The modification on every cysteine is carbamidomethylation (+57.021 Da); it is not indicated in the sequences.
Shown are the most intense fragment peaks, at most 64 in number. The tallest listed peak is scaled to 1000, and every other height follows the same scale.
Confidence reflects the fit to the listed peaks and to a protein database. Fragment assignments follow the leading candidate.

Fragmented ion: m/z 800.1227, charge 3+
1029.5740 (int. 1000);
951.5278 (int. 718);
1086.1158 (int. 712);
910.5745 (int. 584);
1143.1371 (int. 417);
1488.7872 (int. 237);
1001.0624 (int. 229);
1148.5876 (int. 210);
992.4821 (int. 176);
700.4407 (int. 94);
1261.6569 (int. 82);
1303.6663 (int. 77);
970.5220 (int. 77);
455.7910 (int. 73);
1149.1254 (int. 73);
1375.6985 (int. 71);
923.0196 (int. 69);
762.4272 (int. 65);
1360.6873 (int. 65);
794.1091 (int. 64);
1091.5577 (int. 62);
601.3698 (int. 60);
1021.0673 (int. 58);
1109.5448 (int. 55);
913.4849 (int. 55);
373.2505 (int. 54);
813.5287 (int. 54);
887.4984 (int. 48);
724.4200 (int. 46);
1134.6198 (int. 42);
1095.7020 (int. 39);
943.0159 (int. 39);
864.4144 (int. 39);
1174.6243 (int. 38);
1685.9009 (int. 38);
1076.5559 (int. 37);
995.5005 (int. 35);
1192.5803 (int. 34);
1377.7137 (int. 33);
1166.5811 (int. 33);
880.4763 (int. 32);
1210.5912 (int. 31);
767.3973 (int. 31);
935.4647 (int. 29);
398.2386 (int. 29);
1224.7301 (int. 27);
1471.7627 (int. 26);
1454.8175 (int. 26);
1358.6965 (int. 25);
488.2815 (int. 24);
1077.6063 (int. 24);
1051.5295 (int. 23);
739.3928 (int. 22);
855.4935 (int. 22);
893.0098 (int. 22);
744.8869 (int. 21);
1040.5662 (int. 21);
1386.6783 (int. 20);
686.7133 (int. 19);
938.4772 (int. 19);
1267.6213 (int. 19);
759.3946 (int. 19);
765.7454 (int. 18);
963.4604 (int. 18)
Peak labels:
| m/z | ion |
|---|---|
| 1029.57 | y19^2 |
| 951.53 | y17^2 |
| 1086.12 | y20^2 |
| 910.57 | y8 |
| 1143.14 | y21^2 |
| 1488.79 | b14 |
| 1001.06 | y18^2 |
| 700.44 | y6 |
| 1303.67 | b12 |
| 455.79 | y8^2 |
| 923.02 | y16^2 |
| 762.43 | y21^3 |
| 1360.69 | b13 |
| 794.11 | precursor-18^3 |
| 601.37 | y5 |
| 1021.07 | y19-17^2 |
| 373.25 | y3 |
| 813.53 | y7 |
| 887.50 | y15^2 |
| 1134.62 | y21-17^2 |
| 1095.70 | y10 |
| 943.02 | y17-17^2 |
| 1174.62 | b11 |
| 398.24 | b4 |
| 1224.73 | y11 |
| 1471.76 | b14-17 |
| 1454.82 | y13 |
| 488.28 | y4 |
| 1077.61 | y20-17^2 |
| 744.89 | b14^2 |
| 686.71 | y19^3 |
What it could be:
1. INLGVGAYRTEEGKPLVLDVVR 99%
Modified residues: none | Elemental formula: C107H180N30O32 | Monoisotopic mass: 2397.3380 Da | Precursor mass error: +3.4 ppm | Matched intensity: 77% | Bonds covered: 17 of 21 | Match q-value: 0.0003 | Measured neutral mass: 2397.346 Da

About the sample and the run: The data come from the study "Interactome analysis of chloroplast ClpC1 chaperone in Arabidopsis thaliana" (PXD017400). The sample analysed here came from Arabidopsis thaliana. Sample conditions: material: rosette leaf, StrepTactin affinity eluate. Proteins were digested with trypsin. Recorded on Q Exactive.